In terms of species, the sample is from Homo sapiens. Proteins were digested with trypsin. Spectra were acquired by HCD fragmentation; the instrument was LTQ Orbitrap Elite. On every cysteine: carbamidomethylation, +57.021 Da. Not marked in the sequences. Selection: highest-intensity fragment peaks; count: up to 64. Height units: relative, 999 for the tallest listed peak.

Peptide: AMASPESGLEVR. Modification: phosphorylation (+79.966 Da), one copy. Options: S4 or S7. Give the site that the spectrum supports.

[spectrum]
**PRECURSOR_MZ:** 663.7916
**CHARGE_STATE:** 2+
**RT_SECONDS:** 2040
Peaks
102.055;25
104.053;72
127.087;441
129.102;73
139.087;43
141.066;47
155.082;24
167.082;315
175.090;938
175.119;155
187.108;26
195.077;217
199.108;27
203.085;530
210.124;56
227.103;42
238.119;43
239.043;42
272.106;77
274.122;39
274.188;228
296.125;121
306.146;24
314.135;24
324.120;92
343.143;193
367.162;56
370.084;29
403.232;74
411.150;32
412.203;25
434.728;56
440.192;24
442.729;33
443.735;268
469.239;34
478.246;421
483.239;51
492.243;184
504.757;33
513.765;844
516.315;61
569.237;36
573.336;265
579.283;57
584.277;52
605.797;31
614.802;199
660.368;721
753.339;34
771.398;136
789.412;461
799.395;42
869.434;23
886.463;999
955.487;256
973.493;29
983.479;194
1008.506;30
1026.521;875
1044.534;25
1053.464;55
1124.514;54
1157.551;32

The modification is on S4: AMAS(ph)PESGLEVR. ion(s): y6 at 660.368, y7 at 789.412 and y8 at 886.463 | fits: S4 | does not fit: S7.

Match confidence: high, 99%
Peak identities: imm E at 102.055, imm M at 104.053, a2 at 175.090, y1 at 175.119, int PE-CO at 199.108, b2 at 203.085, int PE at 227.103, int AS(ph) at 239.043, b3 at 274.122, y2 at 274.188, int PES-H2O at 296.125, int PES at 314.135, b4-H3PO4 at 343.143, int MAS(ph) at 370.084, y3 at 403.232, y8-H2O^2+ at 434.728, b5-H3PO4 at 440.192, y8^2+ at 443.735, y9-H3PO4^2+ at 478.246, y10-H3PO4^2+ at 513.765, y4 at 516.315, b6-H3PO4 at 569.237, y5 at 573.336, y11-H3PO4^2+ at 579.283, precursor-H3PO4^2+ at 614.802, y6 at 660.368, y7-H2O at 771.398, y7 at 789.412, y8-NH3 at 869.434, y8 at 886.463, y9-H3PO4 at 955.487, y10-H3PO4 at 1026.521, y9 at 1053.464